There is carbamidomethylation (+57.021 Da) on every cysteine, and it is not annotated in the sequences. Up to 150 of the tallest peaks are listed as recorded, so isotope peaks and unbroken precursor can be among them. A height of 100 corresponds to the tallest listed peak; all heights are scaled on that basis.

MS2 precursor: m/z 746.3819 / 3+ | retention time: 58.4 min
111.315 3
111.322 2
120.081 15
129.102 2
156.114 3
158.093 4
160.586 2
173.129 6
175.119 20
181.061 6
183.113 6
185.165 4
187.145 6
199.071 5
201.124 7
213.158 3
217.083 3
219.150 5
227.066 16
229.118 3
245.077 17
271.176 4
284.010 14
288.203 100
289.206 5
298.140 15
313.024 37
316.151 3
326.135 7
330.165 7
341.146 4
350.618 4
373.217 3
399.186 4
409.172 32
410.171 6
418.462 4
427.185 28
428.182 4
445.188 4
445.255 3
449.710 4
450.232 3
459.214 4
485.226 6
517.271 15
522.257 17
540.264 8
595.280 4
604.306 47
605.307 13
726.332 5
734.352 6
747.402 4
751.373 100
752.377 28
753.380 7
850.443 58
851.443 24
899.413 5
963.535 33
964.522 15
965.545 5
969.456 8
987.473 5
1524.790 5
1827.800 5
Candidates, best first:
1) EDVTLDAATASSLLVFSNDLR, secure
Elemental formula: C96H157N25O36
Neutral mass: 2236.124 Da
Residues whose order the peaks leave open: E1-D2, V3-L13, N18-D19
Explained peaks: 120.081: imm. F, 158.093: y1-17, 173.129: int. VT-28, 175.119: y1, 183.113: int. VT-18, 185.165: int. LV-28, 201.124: int. VT, 213.158: int. LV, 217.083: a2, 227.066: b2-18, 229.118: int. LD, 245.077: b2, 271.176: y2-17, 288.203: y2, 289.206: y2 13C, 316.151: a3, 326.135: b3-18, 330.165: int. TLD, 427.185: b4-18, 517.271: y4, 540.264: b5-18, 604.306: y5, 605.307: y5 13C, 726.332: b7-18, 734.352: y6-17, 751.373: y6, 752.377: y6 13C, 753.380: y6 13C2, 850.443: y7, 851.443: y7 13C, 963.535: y8, 969.456: b10-18

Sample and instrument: The sample was obtained from Homo sapiens. Digestion enzyme: trypsin. Fragmented by HCD.